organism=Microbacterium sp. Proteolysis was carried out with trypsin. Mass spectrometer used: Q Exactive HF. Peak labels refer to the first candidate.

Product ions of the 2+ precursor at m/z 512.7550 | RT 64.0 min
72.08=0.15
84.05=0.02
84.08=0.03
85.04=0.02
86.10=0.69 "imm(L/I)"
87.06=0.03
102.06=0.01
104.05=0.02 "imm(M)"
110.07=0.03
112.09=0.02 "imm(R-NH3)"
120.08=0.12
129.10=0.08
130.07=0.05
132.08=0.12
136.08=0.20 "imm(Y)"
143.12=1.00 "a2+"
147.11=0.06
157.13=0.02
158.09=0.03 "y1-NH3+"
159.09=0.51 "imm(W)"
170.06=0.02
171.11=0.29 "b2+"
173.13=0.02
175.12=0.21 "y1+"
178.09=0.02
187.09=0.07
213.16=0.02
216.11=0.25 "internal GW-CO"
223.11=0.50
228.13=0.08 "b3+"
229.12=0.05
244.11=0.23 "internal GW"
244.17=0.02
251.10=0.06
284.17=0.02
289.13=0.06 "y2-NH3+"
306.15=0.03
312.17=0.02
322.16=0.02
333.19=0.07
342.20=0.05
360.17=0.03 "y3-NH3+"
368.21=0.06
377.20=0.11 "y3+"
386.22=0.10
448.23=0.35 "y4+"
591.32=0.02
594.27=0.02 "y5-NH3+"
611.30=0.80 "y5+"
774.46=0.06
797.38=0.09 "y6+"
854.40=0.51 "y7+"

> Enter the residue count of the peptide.
Residue count: 9.

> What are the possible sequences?
GLGWYAAMR
Conf.: near certain

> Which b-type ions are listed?
b2 and b3.

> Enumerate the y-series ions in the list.
y1, y3, y4, y5, y6 and y7.

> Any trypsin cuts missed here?
Zero missed sites.

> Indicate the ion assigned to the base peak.
Identity of m/z 143.12: a2+ - the first 2 residues (GL), charge 1+, minus CO.